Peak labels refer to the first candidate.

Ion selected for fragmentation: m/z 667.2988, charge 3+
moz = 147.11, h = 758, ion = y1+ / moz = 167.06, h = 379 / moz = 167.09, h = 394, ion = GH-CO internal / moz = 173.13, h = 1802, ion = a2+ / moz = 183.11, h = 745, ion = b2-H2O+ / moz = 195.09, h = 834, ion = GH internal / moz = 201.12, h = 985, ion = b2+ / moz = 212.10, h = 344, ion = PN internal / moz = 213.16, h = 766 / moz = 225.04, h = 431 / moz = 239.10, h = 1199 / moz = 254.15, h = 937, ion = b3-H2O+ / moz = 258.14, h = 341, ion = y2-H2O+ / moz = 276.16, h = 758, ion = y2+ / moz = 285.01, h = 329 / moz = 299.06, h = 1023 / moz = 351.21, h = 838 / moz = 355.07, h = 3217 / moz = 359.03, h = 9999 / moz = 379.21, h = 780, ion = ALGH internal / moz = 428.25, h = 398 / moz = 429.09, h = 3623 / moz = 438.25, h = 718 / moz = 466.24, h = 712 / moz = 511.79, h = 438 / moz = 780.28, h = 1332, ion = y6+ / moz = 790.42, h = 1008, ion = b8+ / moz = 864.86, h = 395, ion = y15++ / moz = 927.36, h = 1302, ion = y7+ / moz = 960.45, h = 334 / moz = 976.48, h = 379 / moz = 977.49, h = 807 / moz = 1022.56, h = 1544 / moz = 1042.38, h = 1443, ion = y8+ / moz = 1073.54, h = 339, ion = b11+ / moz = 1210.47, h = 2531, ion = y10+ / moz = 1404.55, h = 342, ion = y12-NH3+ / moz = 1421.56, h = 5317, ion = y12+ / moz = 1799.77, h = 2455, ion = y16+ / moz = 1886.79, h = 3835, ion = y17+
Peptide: LSALGHPNPADFNC(+57.02)DDEK (secure)
Mods: carbamidomethylation on C14 | Monoisotopic mass: 1998.8742 Da | Intensity explained: 52% | Bonds covered: 10 of 17 | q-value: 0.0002 | Taxon: Trichoplusia ni | Stretches of unproven order: L4-H6, P7-N8, P9-A10, N13-D16

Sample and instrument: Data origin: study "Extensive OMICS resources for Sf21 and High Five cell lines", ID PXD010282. Species in the dataset: Spodoptera frugiperda and Trichoplusia ni. Conditions of this sample: strain: High Five; material: cells; extract: tryptic peptides, high pH reversed-phase prefractionated; method: MaxQuant Andromeda peak list, HCD FTMS. Protease used: trypsin. Where isotope peaks gave a fragment's charge, it was converted to its singly charged m/z.